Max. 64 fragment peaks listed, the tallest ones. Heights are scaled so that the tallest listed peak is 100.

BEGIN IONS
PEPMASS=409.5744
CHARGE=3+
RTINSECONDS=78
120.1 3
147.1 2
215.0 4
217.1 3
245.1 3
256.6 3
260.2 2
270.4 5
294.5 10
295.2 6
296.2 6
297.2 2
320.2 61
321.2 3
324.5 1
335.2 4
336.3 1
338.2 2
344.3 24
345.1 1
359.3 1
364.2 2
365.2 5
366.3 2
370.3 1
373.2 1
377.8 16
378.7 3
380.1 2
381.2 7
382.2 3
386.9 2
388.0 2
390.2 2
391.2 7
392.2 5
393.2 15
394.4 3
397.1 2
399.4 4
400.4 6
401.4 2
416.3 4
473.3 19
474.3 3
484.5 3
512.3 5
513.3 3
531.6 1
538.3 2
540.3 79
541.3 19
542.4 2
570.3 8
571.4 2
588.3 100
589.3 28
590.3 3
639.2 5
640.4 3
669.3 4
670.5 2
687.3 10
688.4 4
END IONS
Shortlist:
1. [Delta:H(2)C(2)]-IGVPFVDGGVIK 0.90
Mods: an acetaldehyde adduct on the N-terminus | Error: -4.6 ppm | Intensity explained: 74% | Bonds covered: 8 of 11 | Precursor neutral mass: 1225.701 Da | Residues whose order the peaks leave open: I1-V3, G9-V10
Assignments: 147.1 = y1 | 260.2 = y2 | 416.3 = y4 | 473.3 = y5 | 588.3 = y6 | 294.5 = y6^2 | 687.3 = y7 | 344.3 = y7^2 | 296.2 = b3 | 393.2 = b4 | 540.3 = b5 | 320.2 = b6^2 | 377.8 = b7^2 | 120.1 = imm(F) | 394.4 = b4 M+1 | 474.3 = y5 M+1 | 541.3 = b5 M+1 | 589.3 = y6 M+1 | 688.4 = y7 M+1

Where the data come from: The study profiles the proteome of Salmonella enterica serovar Typhimurium cells infected with the giant phage SPN3US. It compares them with an uninfected culture at 20 minutes post infection. Each sample's gel lane was cut into six slices that were analysed separately. Protein cleavage by trypsin. The mass spectrometer was LTQ Orbitrap Velos. Fragment tolerance: 0.5 m/z.